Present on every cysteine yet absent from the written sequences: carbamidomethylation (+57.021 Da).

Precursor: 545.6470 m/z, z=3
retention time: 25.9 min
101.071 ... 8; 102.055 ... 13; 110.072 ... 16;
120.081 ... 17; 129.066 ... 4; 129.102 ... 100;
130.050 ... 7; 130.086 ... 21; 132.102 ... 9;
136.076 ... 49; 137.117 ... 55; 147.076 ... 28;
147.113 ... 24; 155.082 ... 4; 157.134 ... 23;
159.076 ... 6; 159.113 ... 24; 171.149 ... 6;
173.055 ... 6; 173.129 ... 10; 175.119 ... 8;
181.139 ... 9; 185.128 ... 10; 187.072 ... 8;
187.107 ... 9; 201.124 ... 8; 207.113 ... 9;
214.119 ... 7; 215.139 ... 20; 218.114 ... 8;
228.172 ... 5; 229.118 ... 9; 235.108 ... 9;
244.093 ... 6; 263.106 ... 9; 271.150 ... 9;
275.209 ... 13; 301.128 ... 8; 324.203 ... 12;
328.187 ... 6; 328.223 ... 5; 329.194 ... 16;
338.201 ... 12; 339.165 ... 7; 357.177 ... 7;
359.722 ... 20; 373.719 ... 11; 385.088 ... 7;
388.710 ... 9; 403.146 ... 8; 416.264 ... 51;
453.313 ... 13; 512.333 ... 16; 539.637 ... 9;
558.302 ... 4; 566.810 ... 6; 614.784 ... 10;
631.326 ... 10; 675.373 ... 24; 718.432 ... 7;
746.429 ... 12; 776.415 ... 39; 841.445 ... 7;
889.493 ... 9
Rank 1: NRLKYALTGDEVKK
Probability correct: 0.99
Formula: C72H123N21O22; Share of listed intensity explained: 45%; Bond coverage: 10 of 13; Observed mass: 1633.919 Da; Order not fixed by the main ion series: N1-R2, L3-K4, G9-D10
Interpreted peaks: y1 at 147.11; y2 at 275.21; y6 at 675.37; y7 at 776.42; y7++ at 388.71; y8 at 889.49; b2 at 271.15; b4 at 512.33; b5++ at 338.20; b6 at 746.43; b6++ at 373.72; b10++ at 566.81; b11++ at 631.33; y1-H2O at 129.10; y1-NH3 at 130.09; b5-H2O++ at 329.19; b10-NH3++ at 558.30; a6 at 718.43; p-H2O+++ at 539.64; TGDE internal at 403.15; E immonium at 102.06; Y immonium at 136.08

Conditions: This sample is of Homo sapiens origin. Conditions of this sample: material: cell lysate; method: SILAC, Q Exactive; silac pair: MCF-10A vs MCF-7. Digestion enzyme: trypsin. Fragmented by HCD.